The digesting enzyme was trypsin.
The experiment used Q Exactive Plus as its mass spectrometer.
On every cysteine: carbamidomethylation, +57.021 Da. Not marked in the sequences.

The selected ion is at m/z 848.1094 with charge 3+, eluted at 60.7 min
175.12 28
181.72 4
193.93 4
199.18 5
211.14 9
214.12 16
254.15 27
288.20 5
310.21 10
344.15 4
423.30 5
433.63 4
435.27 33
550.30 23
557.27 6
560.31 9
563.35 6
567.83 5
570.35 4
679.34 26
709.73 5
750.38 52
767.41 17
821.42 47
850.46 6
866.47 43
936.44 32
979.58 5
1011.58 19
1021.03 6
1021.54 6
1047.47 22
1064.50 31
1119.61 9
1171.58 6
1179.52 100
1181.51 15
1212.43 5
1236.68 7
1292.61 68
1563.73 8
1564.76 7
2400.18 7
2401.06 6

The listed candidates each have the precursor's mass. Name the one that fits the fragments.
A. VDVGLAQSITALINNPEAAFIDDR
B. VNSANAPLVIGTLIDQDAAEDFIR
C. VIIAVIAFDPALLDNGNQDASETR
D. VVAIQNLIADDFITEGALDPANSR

Choice B, VNSANAPLVIGTLIDQDAAEDFIR.

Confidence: secure, 99%
Explained peaks:
y1 175.12
int(PL) 211.14
b2 214.12
y2 288.20
int(PLV) 310.21
int(SANA) 344.15
int(PLVI) 423.30
y3 435.27
y4 550.30
b6 557.27
y5 679.34
y6 750.38
b8 767.41
y7 821.42
b9 866.47
y8 936.44
y9-NH3 1047.47
y9 1064.50
b12-H2O 1119.61
y10 1179.52
y11 1292.61